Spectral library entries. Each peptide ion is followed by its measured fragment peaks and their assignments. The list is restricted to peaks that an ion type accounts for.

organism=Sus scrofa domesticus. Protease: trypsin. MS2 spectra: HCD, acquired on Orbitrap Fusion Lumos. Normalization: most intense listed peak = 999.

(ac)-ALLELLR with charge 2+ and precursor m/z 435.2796
	114.056   26 b1
	158.094   22 y1-17
	175.120   156 y1
	199.182   172 int(LL-28)
	215.140   54 int(LE-28)
	227.141   342 b2
	227.177   84 int(LL)
	243.136   87 int(LE)
	271.178   54 y2-17
	288.205   89 y2
	312.230   22 a3
	322.213   13 y5^2
	340.225   64 b3
	356.221   39 int(LLE)
	384.263   23 y3-17
	401.290   307 y3
	426.274   14 prec-18^2
	469.269   21 b4
	512.322   73 y4-18
	530.333   999 y4
	625.408   13 y5-18
	626.396   15 y5-17
	643.418   803 y5
	756.503   107 y6
P(correct): 0.98